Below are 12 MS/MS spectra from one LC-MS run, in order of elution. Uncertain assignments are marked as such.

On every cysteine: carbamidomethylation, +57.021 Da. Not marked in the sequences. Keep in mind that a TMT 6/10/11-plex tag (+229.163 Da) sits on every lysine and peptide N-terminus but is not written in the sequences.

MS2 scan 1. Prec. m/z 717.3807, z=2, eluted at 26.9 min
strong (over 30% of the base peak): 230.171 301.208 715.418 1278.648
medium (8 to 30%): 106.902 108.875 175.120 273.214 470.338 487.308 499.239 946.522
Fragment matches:
m/z 175.120: y1 +R
m/z 301.208: b1 +A
m/z 487.308: b3 +VS
m/z 715.418: b5 +VE
m/z 273.214: a1
m/z 230.171: cleaved tag
Best candidate: AVSVEAAECLR
Est. probability: 90%

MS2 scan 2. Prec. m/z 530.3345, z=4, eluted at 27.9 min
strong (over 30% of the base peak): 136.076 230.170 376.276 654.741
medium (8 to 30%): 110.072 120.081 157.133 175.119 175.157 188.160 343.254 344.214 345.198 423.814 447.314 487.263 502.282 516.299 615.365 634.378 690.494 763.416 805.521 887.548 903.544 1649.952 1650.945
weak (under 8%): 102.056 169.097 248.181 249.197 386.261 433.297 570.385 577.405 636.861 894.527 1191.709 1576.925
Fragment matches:
m/z 376.276: y1 +K
m/z 423.814: y3^2 +IK
m/z 1191.709: y6 +DDD
m/z 344.214: b1 +N
m/z 570.385: b3 +LL
m/z 636.861: b7^2
m/z 230.170: cleaved tag
Best candidate: NLLKDDDIKK
Est. probability: 70%
Also possible: something else, probability 30%

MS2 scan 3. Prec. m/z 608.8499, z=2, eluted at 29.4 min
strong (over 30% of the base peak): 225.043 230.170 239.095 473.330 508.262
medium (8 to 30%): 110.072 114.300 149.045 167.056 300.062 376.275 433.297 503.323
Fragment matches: none made
Best candidate: none found

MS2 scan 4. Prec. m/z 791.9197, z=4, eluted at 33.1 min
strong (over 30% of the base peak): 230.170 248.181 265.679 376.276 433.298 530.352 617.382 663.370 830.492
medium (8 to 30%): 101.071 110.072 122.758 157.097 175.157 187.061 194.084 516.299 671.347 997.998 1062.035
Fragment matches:
m/z 376.276: y1 +K
m/z 530.352: y3 +GP
m/z 265.679: y3^2
m/z 617.382: y4 +S
m/z 101.071: Imm-Q
m/z 230.170: cleaved tag
Best candidate: TQSREDCVEYVTPNSLLLGRSGPK
Est. probability: 35%
Also possible: something else, probability 65%

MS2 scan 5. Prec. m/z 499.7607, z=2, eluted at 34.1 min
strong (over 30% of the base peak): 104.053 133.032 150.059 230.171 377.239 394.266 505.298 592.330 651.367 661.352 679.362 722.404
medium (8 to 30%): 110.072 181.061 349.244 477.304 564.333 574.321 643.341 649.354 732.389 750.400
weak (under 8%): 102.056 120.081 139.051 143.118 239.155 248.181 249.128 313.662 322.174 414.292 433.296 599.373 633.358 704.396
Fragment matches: none made
Best candidate: unassigned

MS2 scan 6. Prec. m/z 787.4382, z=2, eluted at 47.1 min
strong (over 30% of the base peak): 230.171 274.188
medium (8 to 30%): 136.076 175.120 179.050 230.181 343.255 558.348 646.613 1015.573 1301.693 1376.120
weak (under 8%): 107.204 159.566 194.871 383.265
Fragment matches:
m/z 175.120: y1 +R
m/z 274.188: y2 +V
m/z 343.255: b1 +I
m/z 558.348: b3 +SQ
m/z 1015.573: b7
m/z 230.171: cleaved tag
Best candidate: ISQISQEVADVR
Est. probability: 90%

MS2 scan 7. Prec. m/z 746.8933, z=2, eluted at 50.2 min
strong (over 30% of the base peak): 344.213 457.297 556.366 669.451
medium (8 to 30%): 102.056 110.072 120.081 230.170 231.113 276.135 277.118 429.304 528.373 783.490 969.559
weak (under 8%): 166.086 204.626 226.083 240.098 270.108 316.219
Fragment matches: none made
Best candidate: no reliable match

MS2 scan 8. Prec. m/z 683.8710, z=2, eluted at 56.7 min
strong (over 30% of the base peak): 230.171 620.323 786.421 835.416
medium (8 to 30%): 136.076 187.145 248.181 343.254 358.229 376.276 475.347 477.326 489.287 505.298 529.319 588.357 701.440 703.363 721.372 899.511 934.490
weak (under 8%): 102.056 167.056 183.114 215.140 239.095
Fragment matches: none made
Best candidate: unidentified

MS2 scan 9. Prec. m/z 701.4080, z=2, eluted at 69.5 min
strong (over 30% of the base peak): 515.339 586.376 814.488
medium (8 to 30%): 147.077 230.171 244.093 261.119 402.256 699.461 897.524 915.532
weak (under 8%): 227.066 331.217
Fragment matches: none made
Best candidate: unknown

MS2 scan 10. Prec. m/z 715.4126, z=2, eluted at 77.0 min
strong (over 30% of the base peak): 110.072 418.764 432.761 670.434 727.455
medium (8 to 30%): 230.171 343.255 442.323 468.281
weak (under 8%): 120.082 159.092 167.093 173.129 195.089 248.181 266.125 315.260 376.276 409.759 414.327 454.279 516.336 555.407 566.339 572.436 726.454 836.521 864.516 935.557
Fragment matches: none made
Best candidate: unidentified

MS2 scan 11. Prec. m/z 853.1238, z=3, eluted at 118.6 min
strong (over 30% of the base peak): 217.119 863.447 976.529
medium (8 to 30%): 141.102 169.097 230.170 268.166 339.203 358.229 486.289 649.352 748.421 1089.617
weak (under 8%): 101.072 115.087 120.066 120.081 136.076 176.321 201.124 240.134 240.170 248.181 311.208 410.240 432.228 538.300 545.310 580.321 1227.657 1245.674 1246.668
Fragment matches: none made
Best candidate: unassigned

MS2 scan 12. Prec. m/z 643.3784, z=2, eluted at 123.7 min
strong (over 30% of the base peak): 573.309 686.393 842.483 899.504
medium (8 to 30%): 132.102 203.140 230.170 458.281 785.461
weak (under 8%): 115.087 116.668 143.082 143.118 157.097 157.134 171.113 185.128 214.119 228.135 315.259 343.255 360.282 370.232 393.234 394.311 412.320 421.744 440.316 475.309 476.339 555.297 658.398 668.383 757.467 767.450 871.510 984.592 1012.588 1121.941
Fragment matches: none made
Best candidate: unknown

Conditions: The specimen is from Danio rerio. The sample: material: liver; time: 21 days exposure. Protease used: trypsin. The spectra were recorded on Q Exactive.